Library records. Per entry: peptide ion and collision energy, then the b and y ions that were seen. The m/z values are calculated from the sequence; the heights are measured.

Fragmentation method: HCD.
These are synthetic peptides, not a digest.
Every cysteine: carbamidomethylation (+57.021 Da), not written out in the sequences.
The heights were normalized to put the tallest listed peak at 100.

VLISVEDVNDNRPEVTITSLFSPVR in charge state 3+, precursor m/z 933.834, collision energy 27
(1445.800 5) (y(13))
(1354.696 2) (b(12))
(1350.714 2) (y(24)^2)
(1294.172 43) (y(23)^2)
(1237.630 100) (y(22)^2)
(1219.704 2) (y(11))
(1194.114 31) (y(21)^2)
(1144.579 82) (y(20)^2)
(1120.636 6) (y(10))
(1080.058 37) (y(19)^2)
(1022.545 22) (y(18)^2)
(1019.588 5) (y(9))
(973.010 29) (y(17)^2)
(915.989 8) (y(16)^2)
(906.504 17) (y(8))
(890.957 1) (b(16)^2)
(858.476 25) (y(15)^2)
(855.482 2) (b(8))
(805.457 10) (y(7))
(801.454 4) (y(14)^2)
(756.414 3) (b(7))
(723.404 2) (y(13)^2)
(718.425 5) (y(6))
(641.387 2) (b(6))
(605.341 12) (y(5))
(512.344 4) (b(5))
(510.298 3) (y(9)^2)
(458.272 7) (y(4))
(413.276 11) (b(4))
(371.240 4) (y(3))
(326.244 16) (b(3))
(213.160 86) (b(2))
(175.119 3) (y(1))

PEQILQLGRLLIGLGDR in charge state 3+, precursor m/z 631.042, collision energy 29
(897.533 16) (y(16)^2)
(856.525 1) (y(8))
(833.012 38) (y(15)^2)
(768.983 19) (y(14)^2)
(743.441 2) (y(7))
(716.438 1) (b(13)^2)
(712.441 25) (y(13)^2)
(709.388 1) (b(6))
(687.927 2) (b(12)^2)
(655.899 13) (y(12)^2)
(631.385 100) (b(11)^2)
(630.357 9) (y(6))
(591.870 6) (y(11)^2)
(581.329 2) (b(5))
(574.843 9) (b(10)^2)
(535.327 6) (y(10)^2)
(518.301 6) (b(9)^2)
(517.273 9) (y(5))
(468.245 5) (b(4))
(460.251 1) (y(4))
(355.161 15) (b(3))
(347.167 2) (y(3))
(227.103 15) (b(2))
(175.119 5) (y(1))

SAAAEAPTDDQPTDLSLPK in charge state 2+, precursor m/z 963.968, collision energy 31
(1626.786 5) (y(15))
(1497.743 21) (y(14))
(1426.706 100) (y(13))
(1329.653 10) (y(12))
(1228.606 13) (y(11))
(1113.579 14) (y(10))
(998.552 15) (y(9))
(870.493 50) (y(8))
(773.440 2) (y(7))
(749.375 14) (y(14)^2)
(713.857 33) (y(13)^2)
(672.393 6) (y(6))
(598.283 3) (b(7))
(557.366 20) (y(5))
(501.230 17) (b(6))
(444.282 17) (y(4))
(430.193 33) (b(5))
(357.250 10) (y(3))
(301.151 36) (b(4))
(244.166 66) (y(2))
(230.114 70) (b(3))
(159.076 24) (b(2))
(147.113 7) (y(1))

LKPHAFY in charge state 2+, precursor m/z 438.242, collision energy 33
(762.393 21) (y(6))
(694.404 5) (b(6))
(634.298 100) (y(5))
(547.335 7) (b(5))
(537.246 41) (y(4))
(476.298 7) (b(4))
(400.187 4) (y(3))
(381.700 4) (y(6)^2)
(347.705 4) (b(6)^2)
(329.150 20) (y(2))
(274.171 6) (b(5)^2)
(242.186 15) (b(2))
(238.653 4) (b(4)^2)
(182.081 81) (y(1))

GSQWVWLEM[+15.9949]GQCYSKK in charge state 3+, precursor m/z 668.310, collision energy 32
(1445.655 23) (y(11))
(1259.576 34) (y(10))
(1146.492 52) (y(9))
(1017.449 31) (y(8))
(870.414 49) (y(7))
(865.905 32) (y(13)^2)
(813.392 6) (y(6))
(772.865 42) (y(12)^2)
(723.331 100) (y(11)^2)
(685.334 30) (y(5))
(630.292 48) (y(10)^2)
(573.750 28) (y(9)^2)
(558.267 6) (b(5))
(525.303 7) (y(4))
(509.228 12) (y(8)^2)
(459.199 14) (b(4))
(362.240 17) (y(3))
(275.208 12) (y(2))
(273.119 15) (b(3))
(147.113 18) (y(1))
(145.061 13) (b(2))

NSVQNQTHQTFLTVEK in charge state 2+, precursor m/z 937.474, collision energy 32
(1573.797 18) (y(13))
(1499.724 7) (b(13))
(1445.738 35) (y(12))
(1398.676 17) (b(12))
(1285.592 25) (b(11))
(1203.637 35) (y(10))
(1138.524 24) (b(10))
(1102.589 44) (y(9))
(1037.476 34) (b(9))
(965.530 34) (y(8))
(909.417 16) (b(8))
(880.452 9) (y(15)^2)
(837.472 38) (y(7))
(836.936 11) (y(14)^2)
(787.402 8) (y(13)^2)
(772.358 17) (b(7))
(736.424 23) (y(6))
(723.373 18) (y(12)^2)
(643.300 10) (b(11)^2)
(589.356 31) (y(5))
(569.765 18) (b(10)^2)
(543.252 13) (b(5))
(476.271 82) (y(4))
(429.209 19) (b(4))
(375.224 55) (y(3))
(301.151 82) (b(3))
(276.155 100) (y(2))
(202.082 89) (b(2))
(147.113 53) (y(1))

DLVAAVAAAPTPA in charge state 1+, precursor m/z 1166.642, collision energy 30
(782.441 11) (b(9))
(711.404 68) (b(8))
(640.366 84) (b(7))
(598.320 8) (y(7))
(569.329 53) (b(6))
(527.282 9) (y(6))
(470.261 100) (b(5))
(456.245 26) (y(5))
(399.224 37) (b(4))
(385.208 32) (y(4))
(328.187 19) (b(3))
(229.118 10) (b(2))
(187.108 60) (y(2))

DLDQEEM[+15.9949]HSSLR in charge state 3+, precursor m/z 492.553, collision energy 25
(1004.447 1) (y(8))
(875.404 1) (y(7))
(746.361 1) (y(6))
(624.270 100) (y(10)^2)
(599.326 2) (y(5))
(566.756 11) (y(9)^2)
(502.727 10) (y(8)^2)
(462.267 3) (y(4))
(438.206 3) (y(7)^2)
(375.235 1) (y(3))
(373.684 2) (y(6)^2)
(344.145 3) (b(3))
(229.118 14) (b(2))
(175.119 1) (y(1))

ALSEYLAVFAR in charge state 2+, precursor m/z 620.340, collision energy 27
(1055.552 95) (y(9))
(968.520 25) (y(8))
(847.456 2) (b(8))
(839.477 74) (y(7))
(748.388 4) (b(7))
(676.414 78) (y(6))
(584.822 2) (y(10)^2)
(564.266 13) (b(5))
(563.330 100) (y(5))
(528.280 4) (y(9)^2)
(492.293 42) (y(4))
(420.242 5) (y(7)^2)
(401.203 10) (b(4))
(393.224 38) (y(3))
(272.160 17) (b(3))
(246.156 11) (y(2))
(185.128 55) (b(2))
(175.119 7) (y(1))

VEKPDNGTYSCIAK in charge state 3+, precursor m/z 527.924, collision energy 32
(1225.552 22) (y(11))
(1128.499 6) (y(10))
(1013.472 8) (y(9))
(1004.468 1) (b(9))
(899.429 13) (y(8))
(842.408 21) (y(7))
(841.405 6) (b(8))
(741.848 13) (y(13)^2)
(741.360 99) (y(6))
(740.357 12) (b(7))
(683.336 4) (b(6))
(677.327 36) (y(12)^2)
(626.269 1) (b(11)^2)
(613.280 37) (y(11)^2)
(578.297 100) (y(5))
(569.293 8) (b(5))
(546.254 2) (b(10)^2)
(507.240 1) (y(9)^2)
(491.265 25) (y(4))
(421.707 3) (y(7)^2)
(421.206 3) (b(8)^2)
(371.184 12) (y(6)^2)
(370.682 2) (b(7)^2)
(357.213 2) (b(3))
(342.172 2) (b(6)^2)
(331.234 15) (y(3))
(289.652 2) (y(5)^2)
(229.118 35) (b(2))
(218.150 35) (y(2))
(147.113 24) (y(1))

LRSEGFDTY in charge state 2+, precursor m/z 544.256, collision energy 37
(906.432 9) (b(8))
(805.384 100) (b(7))
(690.357 22) (b(6))
(543.289 25) (b(5))
(486.267 11) (b(4))
(453.719 1) (b(8)^2)
(357.224 3) (b(3))
(283.129 15) (y(2))
(270.192 6) (b(2))
(182.081 56) (y(1))

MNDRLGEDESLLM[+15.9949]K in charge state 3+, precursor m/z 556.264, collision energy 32
(1260.552 2) (b(11))
(1147.468 5) (b(10))
(1060.436 6) (b(9))
(1037.482 3) (y(9))
(980.461 1) (y(8))
(931.394 24) (b(8))
(851.418 15) (y(7))
(816.367 17) (b(7))
(768.372 100) (y(13)^2)
(711.351 37) (y(12)^2)
(687.324 15) (b(6))
(653.837 13) (y(11)^2)
(630.303 5) (b(5))
(607.348 47) (y(5))
(574.238 3) (b(10)^2)
(530.722 3) (b(9)^2)
(520.316 22) (y(4))
(517.219 13) (b(4))
(466.201 9) (b(8)^2)
(408.687 3) (b(7)^2)
(407.232 50) (y(3))
(361.118 1) (b(3))
(344.166 1) (b(6)^2)
(304.178 2) (y(5)^2)
(294.148 70) (y(2))
(260.662 2) (y(4)^2)
(259.113 5) (b(4)^2)
(246.091 13) (b(2))
(147.113 27) (y(1))

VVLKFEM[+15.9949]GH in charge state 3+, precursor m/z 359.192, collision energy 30
(877.424 4) (y(7))
(764.340 33) (y(6))
(636.245 100) (y(5))
(489.176 22) (y(4))
(488.750 5) (y(8)^2)
(439.215 30) (y(7)^2)
(382.673 64) (y(6)^2)
(360.134 27) (y(3))
(318.626 2) (y(5)^2)
(213.098 33) (y(2))
(199.144 18) (b(2))
(156.077 54) (y(1))